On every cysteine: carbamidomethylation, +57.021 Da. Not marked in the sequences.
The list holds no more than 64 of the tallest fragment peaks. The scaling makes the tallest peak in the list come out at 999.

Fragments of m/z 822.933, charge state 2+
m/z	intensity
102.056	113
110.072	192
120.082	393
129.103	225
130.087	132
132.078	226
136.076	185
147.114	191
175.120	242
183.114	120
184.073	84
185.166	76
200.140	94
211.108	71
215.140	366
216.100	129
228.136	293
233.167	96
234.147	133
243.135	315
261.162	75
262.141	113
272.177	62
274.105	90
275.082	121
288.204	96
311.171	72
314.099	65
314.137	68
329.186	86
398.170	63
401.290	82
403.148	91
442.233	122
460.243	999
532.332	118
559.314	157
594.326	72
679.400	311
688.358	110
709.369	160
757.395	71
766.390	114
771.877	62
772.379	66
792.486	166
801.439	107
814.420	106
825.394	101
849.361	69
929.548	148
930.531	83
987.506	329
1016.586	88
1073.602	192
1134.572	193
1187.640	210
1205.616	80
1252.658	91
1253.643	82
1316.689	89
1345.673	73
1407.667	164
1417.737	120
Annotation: 120.082 Imm-F; 679.400 y5+; 228.136 b2+; 175.120 y1+; 1187.640 y10+; 110.072 Imm-H; 1073.602 y9+; 792.486 y6+; 709.369 y12++; 929.548 y7+; 1417.737 y12+; 532.332 y4+; 766.390 y13++; 102.056 Imm-E; 814.420 precursor-NH3++; 288.204 y2+; 200.140 a2+; 1316.689 y11+; 1016.586 y8+; 329.186 b3+; 401.290 y3+; 311.171 b3-H2O+; 594.326 y10++; 211.108 b2-NH3+; 757.395 y13-H2O++
ID: INTENGSHIFMILR
Match confidence: 99%
Mods: none
Backbone bonds with an ion: 13 of 13
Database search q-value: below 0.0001
From protein: Hsp90 cochaperone (SBA1, A0A1D8PQ94)
Location: 81-94
Measured neutral mass: 1643.851 Da

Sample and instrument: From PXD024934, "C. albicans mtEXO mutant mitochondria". The sample material stems from Candida albicans. Isolated mitochondria; filter-aided sample preparation with trypsin digestion on 30 kDa spin filters; LC-MS/MS on an LTQ Orbitrap Elite. Conditions of this sample: material: isolated mitochondria; extract: FASP trypsin digest. The enzyme used for digestion was trypsin. These are HCD spectra acquired on LTQ Orbitrap Elite.